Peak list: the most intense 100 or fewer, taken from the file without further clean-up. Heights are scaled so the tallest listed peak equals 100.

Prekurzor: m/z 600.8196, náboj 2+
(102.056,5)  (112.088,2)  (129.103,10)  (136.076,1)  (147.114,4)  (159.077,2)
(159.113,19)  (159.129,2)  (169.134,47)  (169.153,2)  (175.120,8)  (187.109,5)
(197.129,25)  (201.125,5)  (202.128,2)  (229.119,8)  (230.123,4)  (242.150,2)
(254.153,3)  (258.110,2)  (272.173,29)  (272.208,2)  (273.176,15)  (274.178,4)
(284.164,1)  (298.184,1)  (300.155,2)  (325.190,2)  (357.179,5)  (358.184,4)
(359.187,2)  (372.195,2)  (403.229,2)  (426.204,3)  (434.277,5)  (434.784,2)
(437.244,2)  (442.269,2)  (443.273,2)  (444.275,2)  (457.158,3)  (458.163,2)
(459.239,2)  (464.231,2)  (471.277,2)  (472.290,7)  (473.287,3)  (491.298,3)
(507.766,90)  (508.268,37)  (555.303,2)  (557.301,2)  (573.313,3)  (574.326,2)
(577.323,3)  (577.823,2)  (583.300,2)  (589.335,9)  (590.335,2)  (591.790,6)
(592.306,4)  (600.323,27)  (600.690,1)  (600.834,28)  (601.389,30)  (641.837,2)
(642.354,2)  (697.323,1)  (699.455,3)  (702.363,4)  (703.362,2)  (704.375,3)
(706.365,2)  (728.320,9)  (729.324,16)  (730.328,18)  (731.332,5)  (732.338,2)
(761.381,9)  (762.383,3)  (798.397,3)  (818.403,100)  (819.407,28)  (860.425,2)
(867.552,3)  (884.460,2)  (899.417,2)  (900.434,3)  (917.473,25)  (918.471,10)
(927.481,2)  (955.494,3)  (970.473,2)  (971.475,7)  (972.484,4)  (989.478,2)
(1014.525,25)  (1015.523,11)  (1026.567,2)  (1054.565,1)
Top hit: SVPVGGDSVVER, secure, 99%
Modifications: none
Molecular formula: C50H85N15O19
Calculated monoisotopic mass: 1199.6146 Da
Mass error: +8.3 ppm
Observed mass: 1199.625 Da
Residues whose order the peaks leave open: G6-D7, S8-V9, V10-E11
Ions assigned: y1 175.120 | y3 403.229 | y5 589.335 | y7 761.381 | y8 818.403 | y9 917.473 | y9²⁺ 459.239 | y10 1014.525 | y10²⁺ 507.766 | y11²⁺ 557.301 | b2 187.109 | b3 284.164 | b9 798.397 | a2 159.113 | parent-NH3²⁺ 592.306 | int(VP-CO) 169.134 | int(VP) 197.129 | int(VE-CO) 201.125 | int(VE) 229.119 | int(PVG) 254.153 | imm(E) 102.056 | imm(R-NH3) 112.088 | y10²⁺ iso1 508.268 | y5 iso1 590.335 | y7 iso1 762.383 | y8 iso1 819.407 | y9 iso1 918.471 | y10 iso1 1015.523

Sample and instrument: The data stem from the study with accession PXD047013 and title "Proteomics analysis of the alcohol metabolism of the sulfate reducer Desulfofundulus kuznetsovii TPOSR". The analysed material came from Desulfofundulus sp. TPOSR. Recorded for this sample: strain: TPOSR (DSM 110707); genome: GCF_011393055.1; material: cells; treatment: lactate (20 mM) as electron donor; time: mid-exponential phase. The peptides come from proteins digested with trypsin. Data were collected with HCD fragmentation on Orbitrap Exploris 480.